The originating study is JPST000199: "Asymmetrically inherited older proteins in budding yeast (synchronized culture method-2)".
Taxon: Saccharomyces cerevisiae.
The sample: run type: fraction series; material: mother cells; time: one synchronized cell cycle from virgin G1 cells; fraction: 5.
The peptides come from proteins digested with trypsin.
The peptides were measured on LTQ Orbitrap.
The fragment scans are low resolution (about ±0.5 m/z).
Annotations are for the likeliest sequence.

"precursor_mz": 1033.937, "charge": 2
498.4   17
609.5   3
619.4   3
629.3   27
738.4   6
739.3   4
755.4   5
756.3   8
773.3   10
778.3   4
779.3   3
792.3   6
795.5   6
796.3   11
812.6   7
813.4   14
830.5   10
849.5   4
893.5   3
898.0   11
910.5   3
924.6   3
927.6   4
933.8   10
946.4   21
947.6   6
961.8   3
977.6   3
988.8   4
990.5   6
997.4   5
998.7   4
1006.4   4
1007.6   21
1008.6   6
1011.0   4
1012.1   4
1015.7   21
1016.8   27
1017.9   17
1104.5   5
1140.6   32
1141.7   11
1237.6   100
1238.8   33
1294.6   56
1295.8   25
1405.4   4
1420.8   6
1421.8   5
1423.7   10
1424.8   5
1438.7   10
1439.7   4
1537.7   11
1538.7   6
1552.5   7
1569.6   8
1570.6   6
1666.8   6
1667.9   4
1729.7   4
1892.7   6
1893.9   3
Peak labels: 498.4 y3; 619.4 y10 2+; 629.3 y4; 755.4 b7-H2O; 756.3 b7-NH3; 773.3 b7; 792.3 y5; 813.4 b8-NH3; 830.5 b8; 849.5 y6; 898.0 y15 2+; 910.5 b9-NH3; 927.6 b9; 933.8 y16 2+; 946.4 y7; 947.6 y7 iso1; 1006.4 b10-H2O; 1007.6 b10-NH3; 1008.6 b10-NH3 iso1; 1104.5 b11-NH3; 1140.6 y9; 1141.7 y9 iso1; 1237.6 y10; 1238.8 y10 iso1; 1294.6 y11; 1295.8 y11 iso1; 1420.8 b14-H2O; 1423.7 y12; 1424.8 y12 iso1; 1438.7 b14; 1439.7 b14 iso1; 1537.7 y13; 1538.7 y13 iso1; 1569.6 b15; 1570.6 b15 iso1; 1666.8 y14; 1667.9 y14 iso1; 1729.7 b16; 1892.7 b17
Peptide: NSAQENEGPPPPGYMC(cam)YR (firm)
Formula: C87H127N25O30S2
Calculated monoisotopic mass: 2065.8622 Da
Backbone bonds with an ion: 15 of 17
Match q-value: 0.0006
Protein match: Protein MPE1 (MPE1, P35728)
Organism: Saccharomyces cerevisiae
Stretches of unproven order: N1-S2